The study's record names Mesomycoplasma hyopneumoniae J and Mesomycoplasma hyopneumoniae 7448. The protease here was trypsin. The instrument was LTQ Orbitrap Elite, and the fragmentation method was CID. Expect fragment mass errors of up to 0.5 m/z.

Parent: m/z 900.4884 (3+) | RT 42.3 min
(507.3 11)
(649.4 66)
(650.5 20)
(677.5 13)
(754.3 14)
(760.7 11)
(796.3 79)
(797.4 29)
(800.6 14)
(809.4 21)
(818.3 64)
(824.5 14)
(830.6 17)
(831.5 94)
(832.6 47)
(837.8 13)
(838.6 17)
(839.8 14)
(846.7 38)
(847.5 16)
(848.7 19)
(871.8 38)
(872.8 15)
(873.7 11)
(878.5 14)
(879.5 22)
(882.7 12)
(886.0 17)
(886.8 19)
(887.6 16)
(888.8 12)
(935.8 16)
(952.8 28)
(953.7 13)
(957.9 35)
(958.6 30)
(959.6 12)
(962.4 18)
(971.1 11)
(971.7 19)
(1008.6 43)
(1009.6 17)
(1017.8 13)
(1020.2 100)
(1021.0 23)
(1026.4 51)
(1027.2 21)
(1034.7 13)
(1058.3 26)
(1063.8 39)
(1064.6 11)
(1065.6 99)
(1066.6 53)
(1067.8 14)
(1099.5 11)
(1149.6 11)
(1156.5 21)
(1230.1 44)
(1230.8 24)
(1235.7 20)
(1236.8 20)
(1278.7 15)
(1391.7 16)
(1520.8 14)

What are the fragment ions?
| m/z | ion |
|---|---|
| 649.4 | y5 |
| 796.3 | y6 |
| 1008.6 | y8 |
| 1065.6 | y9 |
| 1235.7 | y11 |
| 871.8 | y17^2 |
| 935.8 | y18^2 |
| 971.1 | y19^2 |
| 1063.8 | y21^2 |
| 1099.5 | y22^2 |
| 1156.5 | y23^2 |
| 1230.1 | y24^2 |
| 830.6 | b8 |
| 958.6 | b9 |
| 818.3 | b17^2 |
| 846.7 | b18^2 |
| 952.8 | b20^2 |
| 1026.4 | b21^2 |
| 878.5 | y7-NH3 |
| 650.5 | y5+i |
| 797.4 | y6+i |
| 959.6 | b9+i |
| 1009.6 | y8+i |
| 1066.6 | y9+i |

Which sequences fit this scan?
LQFNAGQAKPGPALAGLGIVM[+15.9949]PEFTR [99%]

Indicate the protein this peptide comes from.
Large ribosomal subunit protein uL11 (rplK, Q4A9M8, Mesomycoplasma hyopneumoniae), residues 12 to 37.

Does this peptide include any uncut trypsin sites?
No missed cleavages.